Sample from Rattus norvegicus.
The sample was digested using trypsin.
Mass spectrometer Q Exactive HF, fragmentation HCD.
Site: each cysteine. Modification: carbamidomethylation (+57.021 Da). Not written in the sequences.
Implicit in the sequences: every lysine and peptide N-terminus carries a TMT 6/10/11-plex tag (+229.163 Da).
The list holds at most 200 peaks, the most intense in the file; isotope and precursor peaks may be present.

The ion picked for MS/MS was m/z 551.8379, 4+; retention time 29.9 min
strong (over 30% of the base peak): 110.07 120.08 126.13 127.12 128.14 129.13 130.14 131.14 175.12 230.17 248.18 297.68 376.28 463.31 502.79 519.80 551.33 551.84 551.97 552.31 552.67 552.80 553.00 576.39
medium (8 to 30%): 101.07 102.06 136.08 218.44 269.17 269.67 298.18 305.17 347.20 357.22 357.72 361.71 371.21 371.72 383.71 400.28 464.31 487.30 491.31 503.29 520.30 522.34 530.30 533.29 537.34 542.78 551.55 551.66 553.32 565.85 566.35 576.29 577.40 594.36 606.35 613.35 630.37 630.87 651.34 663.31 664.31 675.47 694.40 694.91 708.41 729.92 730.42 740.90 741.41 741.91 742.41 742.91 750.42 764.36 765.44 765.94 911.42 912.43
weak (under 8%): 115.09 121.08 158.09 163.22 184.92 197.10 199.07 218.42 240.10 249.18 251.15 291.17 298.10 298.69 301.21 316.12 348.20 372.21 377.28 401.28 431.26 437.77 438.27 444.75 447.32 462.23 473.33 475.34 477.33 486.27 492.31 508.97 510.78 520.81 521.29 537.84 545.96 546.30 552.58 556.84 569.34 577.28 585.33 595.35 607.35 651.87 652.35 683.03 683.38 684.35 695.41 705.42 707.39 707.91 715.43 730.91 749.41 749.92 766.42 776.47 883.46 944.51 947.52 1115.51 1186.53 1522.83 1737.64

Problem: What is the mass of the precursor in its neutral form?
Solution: That works out to 2203.322 Da: (m/z − 1.00728) × 4.

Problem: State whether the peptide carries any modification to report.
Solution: No, none.

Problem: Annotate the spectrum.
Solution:
* 376.28 = y1 +K
* 463.31 = y2 +S
* 576.39 = y3 +I
* 675.47 = y4 +V
* 522.34 = b6++
* 565.85 = b7++ +S
* 630.37 = b8++ +E
* 694.40 = b9++ +Q
* 729.92 = b10++ +A
* 765.44 = b11++ +A
* 707.91 = y12-H2O++
* 708.41 = y12-NH3++
* 556.84 = b7-H2O++
* 551.84 = precursor++++
* 101.07 = immonium Q
* 102.06 = immonium E
* 230.17 = whole tag
* 126.13 = tag reporter
* 127.12 = tag reporter
* 128.14 = tag reporter
* 129.13 = tag reporter
* 130.14 = tag reporter
* 131.14 = tag reporter
* 377.28 = y1 isotope
* 464.31 = y2 isotope
* 566.35 = b7++ isotope
* 630.87 = b8++ isotope
* 694.91 = b9++ isotope
* 695.41 = b9++ 2nd isotope
* 730.42 = b10++ isotope
* 765.94 = b11++ isotope

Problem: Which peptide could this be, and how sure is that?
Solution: KQGGITSEQAAVISK
Posterior probability: 99%

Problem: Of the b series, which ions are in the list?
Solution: b6, b7, b8, b9, b10 and b11.

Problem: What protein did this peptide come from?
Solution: COMM domain-containing protein 1 (Commd1, A0ABK0LU39), residues 81 to 95; number of other genes with the same peptide: 1.

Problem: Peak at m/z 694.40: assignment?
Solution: The peak at m/z 694.40 is b9++: the first 9 residues (KQGGITSEQ), charge 2+.

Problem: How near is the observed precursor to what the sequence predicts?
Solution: The expected m/z is 551.8359, making the error +3.6 ppm.